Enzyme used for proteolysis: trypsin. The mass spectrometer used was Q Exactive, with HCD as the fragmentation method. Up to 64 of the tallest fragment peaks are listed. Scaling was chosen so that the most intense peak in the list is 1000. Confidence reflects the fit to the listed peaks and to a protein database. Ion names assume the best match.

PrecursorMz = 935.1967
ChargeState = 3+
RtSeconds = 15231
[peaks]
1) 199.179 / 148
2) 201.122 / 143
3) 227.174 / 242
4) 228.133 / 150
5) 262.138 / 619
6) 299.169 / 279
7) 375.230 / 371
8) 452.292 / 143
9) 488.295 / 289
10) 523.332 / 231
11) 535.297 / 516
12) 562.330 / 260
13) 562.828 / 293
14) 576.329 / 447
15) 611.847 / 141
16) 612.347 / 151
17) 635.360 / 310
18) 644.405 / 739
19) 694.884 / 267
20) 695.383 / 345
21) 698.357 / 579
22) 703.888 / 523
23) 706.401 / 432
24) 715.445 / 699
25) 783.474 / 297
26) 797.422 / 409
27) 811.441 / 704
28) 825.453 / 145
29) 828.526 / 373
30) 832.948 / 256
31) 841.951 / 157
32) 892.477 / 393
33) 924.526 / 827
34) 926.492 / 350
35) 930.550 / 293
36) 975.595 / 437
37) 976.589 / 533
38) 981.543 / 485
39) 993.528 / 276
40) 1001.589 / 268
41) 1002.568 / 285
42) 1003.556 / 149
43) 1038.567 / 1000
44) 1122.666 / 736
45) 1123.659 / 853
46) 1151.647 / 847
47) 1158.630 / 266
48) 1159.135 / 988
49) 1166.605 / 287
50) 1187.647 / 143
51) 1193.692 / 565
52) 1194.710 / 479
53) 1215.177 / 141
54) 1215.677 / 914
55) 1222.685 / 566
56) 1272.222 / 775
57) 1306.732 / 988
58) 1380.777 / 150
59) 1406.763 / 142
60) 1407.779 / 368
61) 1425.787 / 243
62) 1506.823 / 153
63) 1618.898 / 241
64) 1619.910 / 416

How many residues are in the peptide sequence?
27 amino acid residues.

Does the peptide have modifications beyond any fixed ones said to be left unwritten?
No reportable modification.

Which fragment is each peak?
199.179 LL-28 internal; 201.122 IS internal; 227.174 LL internal; 228.133 b3; 262.138 y3; 299.169 GGIA internal; 488.295 y9^2; 535.297 b6; 576.329 b12^2; 611.847 b13^2; 612.347 b13^2+i; 644.405 y6; 698.357 b7; 703.888 b15-18^2; 715.445 y7; 811.441 b8; 828.526 y8; 924.526 b9; 975.595 y9; 981.543 b10; 1038.567 b11; 1122.666 y10; 1123.659 a12; 1151.647 b12; 1158.630 b22^2; 1193.692 y11; 1215.177 b23^2; 1222.685 b13; 1406.763 b15-18

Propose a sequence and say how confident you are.
#1 AVGVAHYLLGGIATTWAFFLARIISVG 0.99